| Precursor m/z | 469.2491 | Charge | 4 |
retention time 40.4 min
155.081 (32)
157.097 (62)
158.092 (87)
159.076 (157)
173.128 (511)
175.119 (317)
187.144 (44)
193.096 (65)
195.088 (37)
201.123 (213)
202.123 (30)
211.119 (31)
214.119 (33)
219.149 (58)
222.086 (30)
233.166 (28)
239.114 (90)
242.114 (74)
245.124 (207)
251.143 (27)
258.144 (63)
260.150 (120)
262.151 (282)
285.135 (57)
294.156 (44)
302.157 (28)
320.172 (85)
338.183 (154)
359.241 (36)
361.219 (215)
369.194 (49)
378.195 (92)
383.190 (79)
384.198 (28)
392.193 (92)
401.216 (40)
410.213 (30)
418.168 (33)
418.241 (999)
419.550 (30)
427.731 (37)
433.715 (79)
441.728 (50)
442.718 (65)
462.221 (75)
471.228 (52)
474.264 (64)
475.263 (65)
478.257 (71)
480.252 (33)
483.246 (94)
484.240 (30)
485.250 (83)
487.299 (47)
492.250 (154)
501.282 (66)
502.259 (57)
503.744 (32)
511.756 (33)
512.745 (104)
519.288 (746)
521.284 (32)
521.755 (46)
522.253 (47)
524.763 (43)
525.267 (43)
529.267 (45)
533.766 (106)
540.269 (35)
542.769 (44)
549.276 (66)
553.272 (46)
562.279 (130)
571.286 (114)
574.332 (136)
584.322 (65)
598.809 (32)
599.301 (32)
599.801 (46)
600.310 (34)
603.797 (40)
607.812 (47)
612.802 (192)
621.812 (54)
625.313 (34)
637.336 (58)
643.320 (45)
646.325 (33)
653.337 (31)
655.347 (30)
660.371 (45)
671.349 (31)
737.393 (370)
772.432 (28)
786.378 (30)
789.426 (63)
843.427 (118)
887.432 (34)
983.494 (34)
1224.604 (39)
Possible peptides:
#1 VTHVVSAMGTTGTITGVSR | 0.75
Precursor neutral mass: 1872.967 Da
Annotation:
- 175.119: y1
- 262.151: y2
- 361.219: y3
- 418.241: y4
- 519.288: y5
- 260.150: y5 2+
- 201.123: b2
- 338.183: b3
- 441.728: b9 2+
- 983.494: b10
- 492.250: b10 2+
- 571.286: b12 2+
- 621.812: b13 2+
- 158.092: y1-NH3
- 245.124: y2-NH3
- 401.216: y4-NH3
- 501.282: y5-H2O
- 502.259: y5-NH3
- 251.143: y5-H2O 2+
- 772.432: y8-H2O
- 320.172: b3-H2O
- 483.246: b10-H2O 2+
- 533.766: b11-H2O 2+
- 562.279: b12-H2O 2+
- 1224.604: b13-H2O
- 612.802: b13-H2O 2+
- 173.128: a2
- 157.097: internal-GV
- 159.076: internal-SA
- 211.119: internal-TH-CO
- 239.114: internal-TH
- 258.144: internal-VSA

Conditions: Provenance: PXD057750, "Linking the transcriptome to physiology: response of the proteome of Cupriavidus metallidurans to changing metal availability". The sample was obtained from Cupriavidus metallidurans CH34. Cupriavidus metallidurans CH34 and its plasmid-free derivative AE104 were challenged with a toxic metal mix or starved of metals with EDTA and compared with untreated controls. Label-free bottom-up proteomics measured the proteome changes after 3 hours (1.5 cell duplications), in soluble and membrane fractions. Conditions of this sample: medium: Tris-buffered mineral salt medium with sodium gluconate. Protease: trypsin. Fragmentation by HCD; spectra measured on Orbitrap Exploris 480.